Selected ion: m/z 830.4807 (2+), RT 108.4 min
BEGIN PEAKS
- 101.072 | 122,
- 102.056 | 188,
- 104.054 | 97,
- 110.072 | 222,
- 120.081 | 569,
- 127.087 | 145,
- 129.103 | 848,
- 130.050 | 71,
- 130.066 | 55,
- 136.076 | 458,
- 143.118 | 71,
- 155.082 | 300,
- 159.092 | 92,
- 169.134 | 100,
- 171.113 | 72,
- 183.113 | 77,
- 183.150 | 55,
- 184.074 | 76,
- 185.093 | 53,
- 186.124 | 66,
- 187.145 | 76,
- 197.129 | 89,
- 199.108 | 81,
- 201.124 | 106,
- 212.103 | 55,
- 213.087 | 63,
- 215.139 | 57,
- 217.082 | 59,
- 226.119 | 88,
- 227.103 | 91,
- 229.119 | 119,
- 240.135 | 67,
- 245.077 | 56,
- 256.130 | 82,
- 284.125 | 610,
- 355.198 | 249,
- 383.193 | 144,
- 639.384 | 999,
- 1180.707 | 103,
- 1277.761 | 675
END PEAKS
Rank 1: GPEVPPENVLGALLRV [90%]
PTMs: none
Elemental formula: C75H126N20O22
Calculated mass: 1658.9356 Da
Protein match: ProSAAS (Pcsk1n, Q9QXV0)
Position in protein: 225-240
Taxon: Mus musculus
Observed mass: 1658.947 Da
Residues the ladder does not order: G1-P2, P6-V16
Ion assignments:
  102.06 immonium E
  127.09 a2
  143.12 internal LG-CO
  155.08 b2
  169.13 internal VP-CO
  171.11 internal LG
  197.13 internal VP
  199.11 internal PE-CO
  201.12 internal EV-CO
  227.10 internal PE
  229.12 internal EV
  256.13 a3
  284.13 b3
  355.20 a4
  383.19 b4
  639.38 y12++
  1180.71 y11
  1277.76 y12

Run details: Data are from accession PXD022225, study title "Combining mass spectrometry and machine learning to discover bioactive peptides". In terms of species, the sample is from Mus musculus. The sample: material: brain; strain: C57BL/KS; genotype: Lepr db/+; health: lean control; time: age 15 weeks. No protease digestion was performed before the peptides were measured. Fragmentation = HCD.